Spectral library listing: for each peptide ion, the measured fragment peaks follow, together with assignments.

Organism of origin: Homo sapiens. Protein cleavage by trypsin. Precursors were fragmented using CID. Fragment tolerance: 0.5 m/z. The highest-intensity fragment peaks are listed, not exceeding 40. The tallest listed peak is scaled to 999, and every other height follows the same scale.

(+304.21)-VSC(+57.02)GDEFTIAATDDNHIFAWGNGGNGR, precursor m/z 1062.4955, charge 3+
404.40: 152 = b(1)
475.47: 129
631.48: 359 = y(7)
648.42: 145
719.69: 144
817.63: 424 = y(8)
823.59: 191 = b(5)
888.62: 460 = y(9)
952.71: 203 = b(6)
997.87: 262
1005.77: 204
1018.80: 116
1019.82: 608 = b(16)^2+
1035.73: 999 = y(10)
1036.70: 203 = y(10) 13C
1045.06: 123
1051.02: 117
1076.29: 195 = b(17)^2+
1099.79: 115 = b(7)
1141.21: 129
1148.87: 404 = y(11)
1149.91: 574 = b(18)^2+
1176.59: 112
1182.84: 192
1185.28: 511 = b(19)^2+
1200.77: 166 = b(8)
1264.42: 179
1278.43: 321 = b(20)^2+
1313.94: 169 = b(9)
1364.05: 118 = b(22)^2+
1384.99: 195 = b(10)
1392.02: 211 = y(26)^2+
1456.04: 126 = b(11)
1506.63: 145 = b(26)^2+
1513.30: 187
1515.17: 265
1516.16: 187
1672.14: 112 = b(13)
1731.14: 108 = y(16)
1787.19: 128 = b(14)
ID confidence: 0.99